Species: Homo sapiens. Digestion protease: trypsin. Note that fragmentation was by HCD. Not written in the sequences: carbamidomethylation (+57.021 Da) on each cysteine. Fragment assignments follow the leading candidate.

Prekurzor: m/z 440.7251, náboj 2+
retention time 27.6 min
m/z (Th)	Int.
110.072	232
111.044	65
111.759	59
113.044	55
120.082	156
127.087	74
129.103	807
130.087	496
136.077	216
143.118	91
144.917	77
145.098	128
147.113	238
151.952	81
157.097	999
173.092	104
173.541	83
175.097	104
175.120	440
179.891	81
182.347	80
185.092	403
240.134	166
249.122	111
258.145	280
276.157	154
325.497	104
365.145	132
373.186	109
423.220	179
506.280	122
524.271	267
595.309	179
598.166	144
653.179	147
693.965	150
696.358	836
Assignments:
mz,ion
120.082,immonium F
129.103,y1-H2O
130.087,y1-NH3
145.098,int. TA-CO
147.113,y1
157.097,a2
173.092,int. TA
185.092,b2
249.122,int. TF
258.145,a3
276.157,y2
423.220,y3
524.271,y4
595.309,y5
696.358,y6
Hits: {"SPTATFEK": "near certain, 99%"}
PTMs: none | Formula: C39H61N9O14 | Calculated mass: 879.4338 Da | Precursor mass error: +2.1 ppm | Bond coverage: 6 of 7 | Source protein: Vasculin-like protein 1 (GPBP1L1, Q9HC44) | Residues: 21-28 | Protein's organism: Homo sapiens | Measured neutral mass: 879.436 Da